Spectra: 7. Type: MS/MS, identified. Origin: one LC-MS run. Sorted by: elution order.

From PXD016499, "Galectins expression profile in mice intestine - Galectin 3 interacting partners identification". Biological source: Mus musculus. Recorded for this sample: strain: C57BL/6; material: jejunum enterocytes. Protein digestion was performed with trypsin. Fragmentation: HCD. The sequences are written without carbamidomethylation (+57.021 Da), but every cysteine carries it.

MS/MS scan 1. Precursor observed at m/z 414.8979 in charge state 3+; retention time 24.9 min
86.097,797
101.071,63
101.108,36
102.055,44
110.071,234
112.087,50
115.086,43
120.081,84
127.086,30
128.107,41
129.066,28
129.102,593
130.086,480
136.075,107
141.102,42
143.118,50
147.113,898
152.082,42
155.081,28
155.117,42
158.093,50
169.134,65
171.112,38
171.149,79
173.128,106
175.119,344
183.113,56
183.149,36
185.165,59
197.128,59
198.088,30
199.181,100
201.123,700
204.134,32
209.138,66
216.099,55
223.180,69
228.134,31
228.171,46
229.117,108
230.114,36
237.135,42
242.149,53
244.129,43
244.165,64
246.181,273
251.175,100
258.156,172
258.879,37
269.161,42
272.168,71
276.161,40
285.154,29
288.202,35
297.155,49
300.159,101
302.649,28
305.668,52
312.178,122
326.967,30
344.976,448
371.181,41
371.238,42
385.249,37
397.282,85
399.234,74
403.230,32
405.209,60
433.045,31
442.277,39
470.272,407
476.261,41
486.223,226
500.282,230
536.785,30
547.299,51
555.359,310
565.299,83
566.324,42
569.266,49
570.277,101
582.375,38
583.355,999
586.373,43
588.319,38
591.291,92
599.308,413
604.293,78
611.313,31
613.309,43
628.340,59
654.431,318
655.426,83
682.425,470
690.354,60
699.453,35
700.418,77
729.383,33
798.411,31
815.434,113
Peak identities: 147.113: y1 +K, 244.165: y2 +P, 586.373: y5 +SVR, 700.418: y6 +N, 815.434: y7 +D, 536.785: y10++ +GTV, 565.299: y11++ +G, 171.112: b2 +IG, 228.134: b3 +G, 129.102: y1-H2O, 130.086: y1-NH3, 798.411: y7-NH3, 143.118: a2, 198.088: int. GGT-H2O, 216.099: int. GGT, 86.097: L/I immonium, 101.108: K immonium, 112.087: R-NH3 immonium
Top hit: IGGTVDNSVRPK (confidence 0.99)
Error: -0.7 ppm; Bond coverage: 8 of 11; Source protein: Anoctamin-6 (Ano6, Q6P9J9); Observed mass: 1241.672 Da

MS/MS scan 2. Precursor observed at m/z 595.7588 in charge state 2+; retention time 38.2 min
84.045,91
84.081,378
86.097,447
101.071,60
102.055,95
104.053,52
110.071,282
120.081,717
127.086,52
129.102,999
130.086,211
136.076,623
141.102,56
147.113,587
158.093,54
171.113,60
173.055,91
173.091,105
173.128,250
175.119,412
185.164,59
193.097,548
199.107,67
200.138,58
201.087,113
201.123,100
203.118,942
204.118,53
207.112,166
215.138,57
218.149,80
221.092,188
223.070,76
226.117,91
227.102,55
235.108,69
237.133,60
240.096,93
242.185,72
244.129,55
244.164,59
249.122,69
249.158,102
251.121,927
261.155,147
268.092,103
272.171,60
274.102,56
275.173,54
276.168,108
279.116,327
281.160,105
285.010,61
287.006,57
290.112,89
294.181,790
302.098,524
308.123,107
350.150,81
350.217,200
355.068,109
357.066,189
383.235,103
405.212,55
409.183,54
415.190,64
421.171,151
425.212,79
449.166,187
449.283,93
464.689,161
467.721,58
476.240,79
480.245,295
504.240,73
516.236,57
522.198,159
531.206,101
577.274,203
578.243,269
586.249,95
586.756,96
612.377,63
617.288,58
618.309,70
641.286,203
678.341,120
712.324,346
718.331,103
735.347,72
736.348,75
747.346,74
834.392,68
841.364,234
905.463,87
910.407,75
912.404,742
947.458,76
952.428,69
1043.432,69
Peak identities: 175.119: y1 +R, 425.212: y3 +SY, 641.286: y5 +SE, 712.324: y6 +A, 841.364: y7 +E, 912.404: y8 +A, 1043.432: y9 +M, 279.116: b2 +FM, 350.150: b3 +A, 158.093: y1-NH3, 251.121: a2, 586.756: precursor-H2O++, 84.045: E-H2O immonium, 102.055: E immonium, 104.053: M immonium, 120.081: F immonium, 136.076: Y immonium
Top hit: FMAEASESYR (confidence 0.99)
Error: -3.6 ppm; Bond coverage: 7 of 9; Source protein: Breast cancer anti-estrogen resistance protein 3 homolog (Bcar3, Q9QZK2); Observed mass: 1189.503 Da

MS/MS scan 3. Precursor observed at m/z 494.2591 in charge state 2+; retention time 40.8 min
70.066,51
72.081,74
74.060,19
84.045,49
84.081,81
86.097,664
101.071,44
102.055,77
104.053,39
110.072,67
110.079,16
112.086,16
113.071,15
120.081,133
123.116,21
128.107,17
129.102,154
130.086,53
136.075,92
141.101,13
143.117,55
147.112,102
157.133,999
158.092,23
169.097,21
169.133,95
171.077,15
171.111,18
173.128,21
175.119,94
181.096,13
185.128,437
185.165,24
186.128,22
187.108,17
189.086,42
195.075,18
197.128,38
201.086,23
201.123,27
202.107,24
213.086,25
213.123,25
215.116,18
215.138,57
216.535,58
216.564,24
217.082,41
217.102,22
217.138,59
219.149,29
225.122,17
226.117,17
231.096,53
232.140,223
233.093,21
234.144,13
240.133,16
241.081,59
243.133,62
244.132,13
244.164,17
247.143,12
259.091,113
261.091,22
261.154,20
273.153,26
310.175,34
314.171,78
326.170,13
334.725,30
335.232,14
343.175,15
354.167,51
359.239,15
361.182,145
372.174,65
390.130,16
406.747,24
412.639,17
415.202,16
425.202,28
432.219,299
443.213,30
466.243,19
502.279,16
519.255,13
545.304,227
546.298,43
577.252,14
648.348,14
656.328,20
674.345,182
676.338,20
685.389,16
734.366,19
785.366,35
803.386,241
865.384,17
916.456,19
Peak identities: 175.119: y1 +R, 232.140: y2 +G, 361.182: y3 +E, 432.219: y4 +A, 545.304: y5 +L, 273.153: y5++, 674.345: y6 +E, 803.386: y7 +E, 185.128: b2 +AL, 314.171: b3 +E, 443.213: b4 +E, 158.092: y1-NH3, 215.116: y2-NH3, 343.175: y3-H2O, 656.328: y6-H2O, 425.202: b4-H2O, 157.133: a2, 201.086: int. AE, 215.138: int. LE-CO, 225.122: int. LE-H2O, 231.096: int. EE-CO, 241.081: int. EE-H2O, 243.133: int. LE, 259.091: int. EE, 354.167: int. LEE-H2O, 372.174: int. LEE, 84.045: E-H2O immonium, 86.097: L/I immonium, 102.055: E immonium, 112.086: R-NH3 immonium
Top hit: ALEELAEGR (confidence 0.99)
Error: +0.4 ppm; Bond coverage: 7 of 8; Source protein: Interferon induced protein with tetratricopeptide repeats 1B like 2 (Ifit1bl2, Q3U687); Observed mass: 986.504 Da

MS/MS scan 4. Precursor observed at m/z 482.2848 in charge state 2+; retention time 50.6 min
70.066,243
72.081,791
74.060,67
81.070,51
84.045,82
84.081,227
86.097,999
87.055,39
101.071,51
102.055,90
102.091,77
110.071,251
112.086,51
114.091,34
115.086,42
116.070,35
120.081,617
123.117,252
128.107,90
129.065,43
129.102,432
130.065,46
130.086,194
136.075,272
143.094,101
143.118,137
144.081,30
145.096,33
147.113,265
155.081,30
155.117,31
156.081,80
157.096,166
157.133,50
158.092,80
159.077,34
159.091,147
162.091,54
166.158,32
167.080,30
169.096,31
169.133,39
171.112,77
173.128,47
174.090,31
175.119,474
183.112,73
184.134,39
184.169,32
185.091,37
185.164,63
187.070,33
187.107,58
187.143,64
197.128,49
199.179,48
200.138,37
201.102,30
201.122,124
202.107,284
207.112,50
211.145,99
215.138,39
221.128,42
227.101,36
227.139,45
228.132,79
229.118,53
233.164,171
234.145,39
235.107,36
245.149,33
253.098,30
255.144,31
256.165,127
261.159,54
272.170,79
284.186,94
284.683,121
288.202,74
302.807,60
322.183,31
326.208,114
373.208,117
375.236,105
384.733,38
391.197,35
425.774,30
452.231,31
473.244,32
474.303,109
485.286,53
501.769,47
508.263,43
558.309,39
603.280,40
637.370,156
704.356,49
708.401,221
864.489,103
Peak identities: 175.119: y1 +R, 288.202: y2 +I, 375.236: y3 +S, 474.303: y4 +V, 637.370: y5 +Y, 708.401: y6 +A, 864.489: y8 +GV, 157.096: b2 +VG, 256.165: b3 +V, 158.092: y1-NH3, 129.102: a2, 228.132: int. GVA, 391.197: int. GVAY, 72.081: V immonium, 86.097: L/I immonium, 112.086: R-NH3 immonium, 136.075: Y immonium
Top hit: VGVAYVSIR (confidence 0.99)
Error: +0.1 ppm; Bond coverage: 8 of 8; Source protein: Diacylglycerol kinase theta (Dgkq, Q6P5E8); Observed mass: 962.555 Da

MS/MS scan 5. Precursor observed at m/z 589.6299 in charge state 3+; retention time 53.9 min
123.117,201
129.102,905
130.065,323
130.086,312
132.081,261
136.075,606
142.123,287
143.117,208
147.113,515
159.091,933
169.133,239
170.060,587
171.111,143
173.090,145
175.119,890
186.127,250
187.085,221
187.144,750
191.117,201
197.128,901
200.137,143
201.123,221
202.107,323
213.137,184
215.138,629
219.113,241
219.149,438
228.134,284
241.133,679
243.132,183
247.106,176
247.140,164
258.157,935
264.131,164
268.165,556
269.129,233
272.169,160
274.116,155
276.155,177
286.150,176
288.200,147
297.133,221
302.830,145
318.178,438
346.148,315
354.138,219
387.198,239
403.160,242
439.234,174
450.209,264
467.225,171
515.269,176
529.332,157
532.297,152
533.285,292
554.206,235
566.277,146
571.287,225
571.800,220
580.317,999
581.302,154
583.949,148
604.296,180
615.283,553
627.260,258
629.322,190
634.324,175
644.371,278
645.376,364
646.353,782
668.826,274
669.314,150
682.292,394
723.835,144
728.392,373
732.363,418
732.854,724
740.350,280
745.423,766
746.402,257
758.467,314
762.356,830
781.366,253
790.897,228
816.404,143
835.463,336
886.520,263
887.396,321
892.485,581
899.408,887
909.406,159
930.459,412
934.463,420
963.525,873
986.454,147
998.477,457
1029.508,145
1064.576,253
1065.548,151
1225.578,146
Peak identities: 175.119: y1 +R, 387.198: y3 +PD, 615.283: y6 +GGN, 762.356: y7 +F, 899.408: y8 +H, 450.209: y8++, 998.477: y9 +V, 790.897: y14++, 286.150: b2 +WV, 604.296: y11-H2O++, 668.826: y12-NH3++, 732.363: y13-H2O++, 732.854: y13-NH3++, 258.157: a2, 583.949: precursor-NH3+++, 159.091: W immonium
Top hit: WVQQNIVHFGGNPDR (confidence 0.99)
Error: +1.7 ppm; Bond coverage: 8 of 14; Source protein: Pyrethroid hydrolase Ces2e (Ces2e, Q8BK48); Observed mass: 1765.868 Da

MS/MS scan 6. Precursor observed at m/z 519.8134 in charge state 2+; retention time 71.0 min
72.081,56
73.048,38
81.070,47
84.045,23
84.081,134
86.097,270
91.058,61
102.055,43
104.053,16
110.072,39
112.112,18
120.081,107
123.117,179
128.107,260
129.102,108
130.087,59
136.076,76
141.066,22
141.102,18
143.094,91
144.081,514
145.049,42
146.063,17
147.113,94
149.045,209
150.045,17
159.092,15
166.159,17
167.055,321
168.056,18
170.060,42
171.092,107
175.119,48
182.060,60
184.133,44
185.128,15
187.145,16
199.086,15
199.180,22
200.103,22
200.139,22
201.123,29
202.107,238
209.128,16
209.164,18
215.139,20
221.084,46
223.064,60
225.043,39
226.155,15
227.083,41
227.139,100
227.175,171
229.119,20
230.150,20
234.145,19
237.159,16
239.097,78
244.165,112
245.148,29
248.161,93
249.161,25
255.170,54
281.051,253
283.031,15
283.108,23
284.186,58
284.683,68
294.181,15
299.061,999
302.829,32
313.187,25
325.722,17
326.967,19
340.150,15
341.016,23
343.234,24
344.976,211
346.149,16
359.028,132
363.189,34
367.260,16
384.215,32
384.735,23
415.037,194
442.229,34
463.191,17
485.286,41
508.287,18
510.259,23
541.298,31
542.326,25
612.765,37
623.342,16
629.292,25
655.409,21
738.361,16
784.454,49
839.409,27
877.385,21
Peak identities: 147.113: y1 +K, 248.161: y2 +T, 230.150: b2 +KT, 343.234: b3 +I, 129.102: y1-H2O, 130.087: y1-NH3, 84.081: K-NH3 immonium, 86.097: L/I immonium, 136.076: Y immonium
Top hit: KTIAYTLTK (confidence 0.90)
Error: +0.1 ppm; Bond coverage: 4 of 8; Source protein: Potassium-transporting ATPase alpha chain 2 (Atp12a, Q9Z1W8); Observed mass: 1037.612 Da

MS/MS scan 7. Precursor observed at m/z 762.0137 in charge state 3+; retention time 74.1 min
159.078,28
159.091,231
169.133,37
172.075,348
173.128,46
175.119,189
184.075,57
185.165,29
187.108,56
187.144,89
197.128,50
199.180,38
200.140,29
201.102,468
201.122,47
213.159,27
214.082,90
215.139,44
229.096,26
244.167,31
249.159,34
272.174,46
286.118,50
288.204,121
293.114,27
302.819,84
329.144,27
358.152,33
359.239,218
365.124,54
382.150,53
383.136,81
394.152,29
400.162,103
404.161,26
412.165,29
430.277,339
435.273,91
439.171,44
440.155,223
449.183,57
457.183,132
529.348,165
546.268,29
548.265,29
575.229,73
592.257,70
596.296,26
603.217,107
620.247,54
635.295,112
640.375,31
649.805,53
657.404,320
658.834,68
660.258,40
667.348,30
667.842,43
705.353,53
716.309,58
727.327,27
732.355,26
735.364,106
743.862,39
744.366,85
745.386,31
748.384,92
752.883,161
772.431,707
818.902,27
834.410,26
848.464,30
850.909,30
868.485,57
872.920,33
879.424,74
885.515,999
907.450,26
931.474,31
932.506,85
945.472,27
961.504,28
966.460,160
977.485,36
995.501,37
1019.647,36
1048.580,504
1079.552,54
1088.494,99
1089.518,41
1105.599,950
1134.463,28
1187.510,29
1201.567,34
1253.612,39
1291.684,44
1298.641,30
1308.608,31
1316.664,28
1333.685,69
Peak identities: 548.265: y5, 635.295: y6 +S, 748.384: y7 +L, 879.424: y8 +M, 966.460: y9 +S, 1079.552: y10 +I, 201.122: b2 +SI, 1134.463: b11, 200.140: y2-H2O, 1187.510: b12-H2O, 173.128: a2
Top hit: SIM[Oxidation]GLEGEDEGAISMLSDNTAK (confidence 0.90)
Error: -2.4 ppm; Bond coverage: 8 of 21; Source protein: Sec1 family domain-containing protein 1 (Scfd1, Q8BRF7); Observed mass: 2283.019 Da